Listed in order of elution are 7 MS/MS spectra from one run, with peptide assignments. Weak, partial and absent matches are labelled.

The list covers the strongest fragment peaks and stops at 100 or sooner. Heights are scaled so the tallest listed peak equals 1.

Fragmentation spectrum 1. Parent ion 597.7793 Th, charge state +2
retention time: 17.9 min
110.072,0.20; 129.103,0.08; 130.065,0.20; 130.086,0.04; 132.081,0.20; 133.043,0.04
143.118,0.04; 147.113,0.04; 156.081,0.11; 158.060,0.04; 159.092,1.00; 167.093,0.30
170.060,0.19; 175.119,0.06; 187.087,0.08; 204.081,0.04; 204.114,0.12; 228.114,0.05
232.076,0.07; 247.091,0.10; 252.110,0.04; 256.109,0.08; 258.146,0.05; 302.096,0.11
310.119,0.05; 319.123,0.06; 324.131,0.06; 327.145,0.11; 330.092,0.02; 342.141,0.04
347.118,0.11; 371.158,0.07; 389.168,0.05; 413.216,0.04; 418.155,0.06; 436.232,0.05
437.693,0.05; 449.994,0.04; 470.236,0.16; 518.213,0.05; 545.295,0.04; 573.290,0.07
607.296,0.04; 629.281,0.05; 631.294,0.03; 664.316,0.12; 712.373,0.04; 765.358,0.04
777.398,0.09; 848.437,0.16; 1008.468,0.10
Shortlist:
- WC(cam)AIGHH(cam)EK, 45%
- WC(cam)AIGH(cam)HEK, 30%
Annotated peaks (first sequence): Imm-W 159.092, Imm-H 110.072, y3 470.236, y7 848.437, y5 664.316, b2 347.118, y8 1008.468, y6 777.398, y1-H2O 129.103, int. C(cam)A 232.076, a2 319.123, int. H(cam)E 324.131, b3 418.155, y2-H2O 258.146, int. GHH(cam)E 518.213, int. GHH(cam) 389.168, y1-NH3 130.086, int. C(cam)A-CO 204.081, y4 607.296, y1 147.113, Imm-C(cam) 133.043

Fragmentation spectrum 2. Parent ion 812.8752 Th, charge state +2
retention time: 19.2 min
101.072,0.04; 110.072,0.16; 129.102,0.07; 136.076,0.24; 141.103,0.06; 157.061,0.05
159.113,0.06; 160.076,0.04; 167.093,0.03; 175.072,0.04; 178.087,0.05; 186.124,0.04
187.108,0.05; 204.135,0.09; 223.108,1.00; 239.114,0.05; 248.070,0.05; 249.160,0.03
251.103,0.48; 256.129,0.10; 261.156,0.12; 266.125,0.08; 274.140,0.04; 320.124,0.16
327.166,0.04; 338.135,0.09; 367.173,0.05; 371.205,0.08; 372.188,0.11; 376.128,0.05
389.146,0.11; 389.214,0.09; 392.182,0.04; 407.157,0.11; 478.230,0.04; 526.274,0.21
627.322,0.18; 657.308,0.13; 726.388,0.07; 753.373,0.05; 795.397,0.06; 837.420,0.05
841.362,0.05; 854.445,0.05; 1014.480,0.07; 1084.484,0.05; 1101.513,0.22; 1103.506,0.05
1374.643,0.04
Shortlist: unidentified

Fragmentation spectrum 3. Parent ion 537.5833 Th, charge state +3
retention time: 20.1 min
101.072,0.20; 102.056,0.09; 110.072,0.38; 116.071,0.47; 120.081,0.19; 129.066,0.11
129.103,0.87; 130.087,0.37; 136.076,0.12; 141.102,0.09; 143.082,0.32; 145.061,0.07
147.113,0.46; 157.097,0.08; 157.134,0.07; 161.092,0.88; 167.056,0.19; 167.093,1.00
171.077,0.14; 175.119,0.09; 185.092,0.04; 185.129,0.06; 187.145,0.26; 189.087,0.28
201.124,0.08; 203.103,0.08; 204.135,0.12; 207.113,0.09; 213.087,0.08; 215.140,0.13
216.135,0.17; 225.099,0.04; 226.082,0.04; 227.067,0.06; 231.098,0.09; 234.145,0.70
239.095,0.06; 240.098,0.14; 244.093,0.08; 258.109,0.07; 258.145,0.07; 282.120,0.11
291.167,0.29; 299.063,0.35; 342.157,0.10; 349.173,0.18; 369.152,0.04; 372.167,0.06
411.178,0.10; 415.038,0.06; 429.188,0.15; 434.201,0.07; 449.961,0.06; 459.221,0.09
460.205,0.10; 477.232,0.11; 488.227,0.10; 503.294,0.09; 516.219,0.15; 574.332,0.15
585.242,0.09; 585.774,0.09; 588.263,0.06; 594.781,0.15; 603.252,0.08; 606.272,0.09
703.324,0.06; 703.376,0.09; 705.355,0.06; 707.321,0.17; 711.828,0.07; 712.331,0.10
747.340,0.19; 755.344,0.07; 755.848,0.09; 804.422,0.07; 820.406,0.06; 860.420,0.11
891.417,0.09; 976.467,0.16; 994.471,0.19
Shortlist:
- TSSFH(cam)SSLTEQDSK, 90%
Error: +3.8 ppm
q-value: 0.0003
Annotated peaks: a2 161.092, y1-H2O 129.103, y2 234.145, y1 147.113, Imm-H 110.072, y1-NH3 130.087, b2 189.087, Imm-Q 101.072, y9 994.471, Imm-F 120.081, y3 349.173, y2-H2O 216.135, y6 707.321, y9-H2O 976.467, int. SFH(cam) 429.188, int. SSFH(cam) 516.219, y10 2+ 594.781, b2-H2O 171.077, y4 477.232, y12 2+ 13C 712.331, int. SFH(cam)-H2O 411.178, y4-NH3 460.205, Imm-E 102.056, y10-H2O 2+ 585.774, y4-H2O 459.221, y5 606.272, y13 2+ 13C 755.848, b3-H2O 258.109, y12 2+ 711.828, y13 2+ 755.344, y5-H2O 588.263, y7 820.406, int. H(cam)SS 369.152

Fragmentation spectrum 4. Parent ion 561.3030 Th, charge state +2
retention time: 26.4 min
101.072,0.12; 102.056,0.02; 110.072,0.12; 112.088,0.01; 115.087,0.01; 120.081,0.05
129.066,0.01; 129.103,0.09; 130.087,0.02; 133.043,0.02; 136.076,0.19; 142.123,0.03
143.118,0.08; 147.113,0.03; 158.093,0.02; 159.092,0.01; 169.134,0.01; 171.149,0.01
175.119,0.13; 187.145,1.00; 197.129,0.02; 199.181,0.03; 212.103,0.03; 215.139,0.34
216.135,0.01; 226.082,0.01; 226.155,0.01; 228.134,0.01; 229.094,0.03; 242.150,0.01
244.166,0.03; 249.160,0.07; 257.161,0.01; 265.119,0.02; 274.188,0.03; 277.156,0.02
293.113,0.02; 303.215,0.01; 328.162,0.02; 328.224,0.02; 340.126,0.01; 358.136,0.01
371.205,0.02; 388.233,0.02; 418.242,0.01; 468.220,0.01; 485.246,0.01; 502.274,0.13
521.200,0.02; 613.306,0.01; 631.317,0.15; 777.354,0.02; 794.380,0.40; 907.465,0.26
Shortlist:
- TLIYGVNE(cam)R, 65%
Annotated peaks: a2 187.145, y6 794.380, b2 215.139, y7 907.465, Imm-Y 136.076, y5 631.317, y1 175.119, int. IY-CO 249.160, y1-NH3 158.093, y6-NH3 777.354, int. IY 277.156, b2-H2O 197.129, b3 328.224, y5-H2O 613.306, Imm-R-NH3 112.088

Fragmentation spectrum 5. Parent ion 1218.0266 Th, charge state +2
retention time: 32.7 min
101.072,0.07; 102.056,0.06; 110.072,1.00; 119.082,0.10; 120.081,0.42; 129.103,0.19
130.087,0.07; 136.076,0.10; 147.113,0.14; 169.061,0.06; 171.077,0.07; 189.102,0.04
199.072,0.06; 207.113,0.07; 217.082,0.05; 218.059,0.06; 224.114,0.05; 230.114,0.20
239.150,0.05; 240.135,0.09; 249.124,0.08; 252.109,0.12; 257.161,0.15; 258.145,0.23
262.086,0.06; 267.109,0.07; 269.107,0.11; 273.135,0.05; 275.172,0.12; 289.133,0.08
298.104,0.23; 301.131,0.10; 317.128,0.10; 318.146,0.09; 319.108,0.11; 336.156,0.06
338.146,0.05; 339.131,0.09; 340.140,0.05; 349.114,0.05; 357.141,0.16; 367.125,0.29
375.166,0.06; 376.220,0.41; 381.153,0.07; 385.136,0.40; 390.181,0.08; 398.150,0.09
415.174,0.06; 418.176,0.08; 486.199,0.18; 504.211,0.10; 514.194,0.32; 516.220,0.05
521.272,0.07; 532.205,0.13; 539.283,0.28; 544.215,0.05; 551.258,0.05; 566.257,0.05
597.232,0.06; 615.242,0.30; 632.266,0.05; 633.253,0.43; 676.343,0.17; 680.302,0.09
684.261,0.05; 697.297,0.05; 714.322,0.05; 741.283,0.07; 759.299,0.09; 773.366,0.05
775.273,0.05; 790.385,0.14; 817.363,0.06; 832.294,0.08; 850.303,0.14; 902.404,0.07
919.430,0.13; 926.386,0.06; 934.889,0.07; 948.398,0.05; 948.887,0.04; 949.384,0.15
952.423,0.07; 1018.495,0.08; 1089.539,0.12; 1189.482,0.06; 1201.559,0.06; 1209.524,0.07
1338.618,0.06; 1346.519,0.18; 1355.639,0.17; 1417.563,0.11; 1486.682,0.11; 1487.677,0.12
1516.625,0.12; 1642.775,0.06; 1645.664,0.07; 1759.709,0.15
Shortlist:
- EGMVSIMSYRN(deam)ADYSYSM(ox)WK, 25%
- EGMVSIM(ox)SYRNADYSYSMWK via the M+1 peak, 20%
Annotated peaks (first sequence): y1-H2O 129.103, b5-H2O 486.199, y1 147.113, b5 504.211, Imm-Y 136.076, y1-NH3 130.087, precursor-NH3 2+ 1209.524, b16 2+ 934.889, a1 102.056, y6 817.363, b2-H2O 169.061, b16-NH3 2+ 926.386

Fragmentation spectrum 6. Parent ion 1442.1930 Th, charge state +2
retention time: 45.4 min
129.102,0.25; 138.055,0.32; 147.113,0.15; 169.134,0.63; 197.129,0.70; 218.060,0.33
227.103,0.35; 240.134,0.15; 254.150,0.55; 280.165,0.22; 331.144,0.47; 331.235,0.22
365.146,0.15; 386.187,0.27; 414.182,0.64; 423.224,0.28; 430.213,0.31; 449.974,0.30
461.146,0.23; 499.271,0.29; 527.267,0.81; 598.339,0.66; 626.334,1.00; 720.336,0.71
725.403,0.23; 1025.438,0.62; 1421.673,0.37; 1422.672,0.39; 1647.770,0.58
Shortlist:
- VPVGC(cam)LVSNYFPEPVTVSW(diox)NC(cam)DALK, 40%
Annotated peaks: b6 626.334, int. PVGC(cam)L 527.267, y6 720.336, b2 197.129, a6 598.339, int. PVGC(cam) 414.182, a2 169.134, y8 1025.438, y14 1647.770, int. PVG 254.150, int. GC(cam)L 331.144, y12 13C 1422.672, y12 1421.673, int. PE 227.103, int. GC(cam) 218.060, int. VGC(cam)L 430.213, int. PEPV 423.224, y1-H2O 129.102, b7 725.403, int. NC(cam)DA 461.146, y3 331.235, int. SNY 365.146, y1 147.113

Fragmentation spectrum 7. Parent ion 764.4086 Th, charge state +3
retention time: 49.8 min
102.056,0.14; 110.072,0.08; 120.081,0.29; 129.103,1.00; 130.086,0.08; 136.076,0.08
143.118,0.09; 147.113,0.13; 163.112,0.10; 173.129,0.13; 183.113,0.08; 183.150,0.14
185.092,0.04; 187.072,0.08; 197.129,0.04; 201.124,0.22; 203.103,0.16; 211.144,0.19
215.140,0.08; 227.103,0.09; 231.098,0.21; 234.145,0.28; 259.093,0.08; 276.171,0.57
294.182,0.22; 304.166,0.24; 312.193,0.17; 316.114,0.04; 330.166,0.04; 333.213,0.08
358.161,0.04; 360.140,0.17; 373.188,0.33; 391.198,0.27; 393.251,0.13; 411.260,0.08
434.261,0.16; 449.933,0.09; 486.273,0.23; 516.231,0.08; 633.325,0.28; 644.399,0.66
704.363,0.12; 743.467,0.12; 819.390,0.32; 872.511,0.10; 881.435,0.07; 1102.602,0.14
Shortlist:
- (cam)-VFSLEADLSGITEEVPLTVSK, 75%
Annotated peaks: a1 129.103, y6 644.399, a2 276.171, b3-H2O 373.188, b7 819.390, Imm-F 120.081, y2 234.145, b5 633.325, b3 391.198, b2 304.166, b4-H2O 486.273, int. PLT-H2O 294.182, int. SL 201.124, int. TE 231.098, int. PL 211.144, int. PLT 312.193, int. TEE 360.140, y4 434.261, int. TE-CO 203.103, Imm-E 102.056, y10 1102.602, int. PL-CO 183.150, y1 147.113, int. SL-CO 173.129, y7 743.467, b6 704.363, y8 872.511, y3 333.213, int. SL-H2O 183.113, y1-NH3 130.086, int. VPLT 411.260, int. IT 215.140, int. EE 259.093, int. AD 187.072, int. EEV 358.161, int. SLE 330.166, int. EAD 316.114, int. VP 197.129

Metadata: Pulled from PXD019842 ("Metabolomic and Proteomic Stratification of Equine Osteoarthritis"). The sample was prepared from Equus caballus. Sample conditions: material: synovial fluid; extract: native (no depletion). Digest: trypsin. Recorded on Q Exactive.